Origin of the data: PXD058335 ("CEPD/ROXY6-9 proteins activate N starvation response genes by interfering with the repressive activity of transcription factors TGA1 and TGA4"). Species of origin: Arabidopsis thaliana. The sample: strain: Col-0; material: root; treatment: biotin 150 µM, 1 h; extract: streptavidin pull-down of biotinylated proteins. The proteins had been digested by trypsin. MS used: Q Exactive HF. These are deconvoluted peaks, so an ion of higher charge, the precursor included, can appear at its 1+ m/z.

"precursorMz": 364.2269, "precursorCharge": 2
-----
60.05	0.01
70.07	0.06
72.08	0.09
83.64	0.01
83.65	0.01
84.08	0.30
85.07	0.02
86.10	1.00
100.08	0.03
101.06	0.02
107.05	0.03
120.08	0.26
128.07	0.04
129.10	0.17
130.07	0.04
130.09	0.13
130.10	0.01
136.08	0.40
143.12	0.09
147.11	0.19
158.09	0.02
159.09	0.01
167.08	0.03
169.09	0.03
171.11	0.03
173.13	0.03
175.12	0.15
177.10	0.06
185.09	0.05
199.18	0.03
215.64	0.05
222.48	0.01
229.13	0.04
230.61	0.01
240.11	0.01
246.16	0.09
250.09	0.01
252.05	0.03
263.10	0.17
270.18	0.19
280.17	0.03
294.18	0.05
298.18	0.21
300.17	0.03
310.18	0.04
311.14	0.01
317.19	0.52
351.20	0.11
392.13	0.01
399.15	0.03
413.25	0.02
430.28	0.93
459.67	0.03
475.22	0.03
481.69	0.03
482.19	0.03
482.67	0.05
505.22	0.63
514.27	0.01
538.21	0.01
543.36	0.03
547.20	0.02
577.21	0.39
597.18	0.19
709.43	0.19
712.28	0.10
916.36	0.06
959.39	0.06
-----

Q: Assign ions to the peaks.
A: 175.12 is y1 +R, 246.16 is y2 +A, 317.19 is y3 +A, 430.28 is y4 +I, 215.64 is y4 2+, 543.36 is y5 +L, 128.07 is b1 +[Formyl]-V, 185.09 is b2 +G, 298.18 is b3 +L, 158.09 is y1-NH3, 229.13 is y2-NH3, 300.17 is y3-NH3, 413.25 is y4-NH3, 167.08 is b2-H2O, 280.17 is b3-H2O, 100.08 is a1, 270.18 is a3, 143.12 is int(GL-CO), 171.11 is int(GL), 72.08 is imm. V, 86.10 is imm. L/I

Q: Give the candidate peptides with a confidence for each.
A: [Formyl]-VGLIAAR (probable)

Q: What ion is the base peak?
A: The signal at m/z 86.10 is annotated imm. L/I: the immonium ion of leucine or isoleucine.